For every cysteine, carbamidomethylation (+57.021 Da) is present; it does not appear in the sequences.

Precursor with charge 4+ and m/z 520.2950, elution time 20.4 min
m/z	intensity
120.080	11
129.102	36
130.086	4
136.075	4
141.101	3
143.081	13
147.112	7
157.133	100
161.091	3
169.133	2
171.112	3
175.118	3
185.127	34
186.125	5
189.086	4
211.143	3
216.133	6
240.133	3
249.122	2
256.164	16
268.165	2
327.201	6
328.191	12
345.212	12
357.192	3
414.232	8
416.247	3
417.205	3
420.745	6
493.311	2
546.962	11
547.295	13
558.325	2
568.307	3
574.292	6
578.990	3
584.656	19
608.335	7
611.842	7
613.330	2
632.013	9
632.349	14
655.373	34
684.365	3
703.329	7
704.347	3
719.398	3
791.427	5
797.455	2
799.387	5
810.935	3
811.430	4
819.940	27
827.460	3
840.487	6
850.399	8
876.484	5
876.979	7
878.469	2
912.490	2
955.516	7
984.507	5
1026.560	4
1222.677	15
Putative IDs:
  AIAALGGSSKPVAN[+0.9840]GKPAAAPTK [confident]
Modified residues: deamidation on N14; Calculated mass: 2077.1532 Da; Precursor error: -1.1 ppm; Cleavages seen: 15 of 22; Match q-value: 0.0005; From protein: CUE domain-containing protein (CELE_Y71F9AL.9, Q9N4I3); Residues: 166-188; Neutral mass: 2077.151 Da
Assignments: [(147.112, "y1 +K"), (345.212, "y3 +PT"), (416.247, "y4 +A"), (558.325, "y6 +AA"), (655.373, "y7 +P"), (328.191, "y7^2+"), (840.487, "y9 +GK"), (420.745, "y9^2+"), (955.516, "y10 +N[+0.9840]"), (1026.560, "y11 +A"), (1222.677, "y13 +PV"), (611.842, "y13^2+"), (719.398, "y15^2+ +SK"), (791.427, "y17^2+ +GS"), (819.940, "y18^2+ +G"), (546.962, "y18^3+"), (876.484, "y19^2+ +L"), (584.656, "y19^3+"), (608.335, "y20^3+ +A"), (632.013, "y21^3+ +A"), (185.127, "b2 +AI"), (256.164, "b3 +A"), (327.201, "b4 +A"), (129.102, "y1-18"), (130.086, "y1-17"), (810.935, "y18-18^2+"), (811.430, "y18-17^2+"), (157.133, "a2"), (143.081, "internal-AA"), (171.112, "internal-LG"), (216.133, "internal-SK"), (240.133, "internal-PAA"), (268.165, "internal-PVA"), (568.307, "internal-PVAN[+0.9840]GK"), (547.295, "y18^3+ M+1"), (632.349, "y21^3+ M+1"), (876.979, "y19^2+ M+1")]

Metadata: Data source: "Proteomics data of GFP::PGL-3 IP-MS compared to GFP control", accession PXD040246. Organism: Caenorhabditis elegans. Recorded for this sample: material: embryos; treatment: heat stress (26 °C); extract: GFP-Trap immunoprecipitation. For digestion, trypsin was used. Acquisition details: instrument Orbitrap Exploris 480, fragmentation HCD.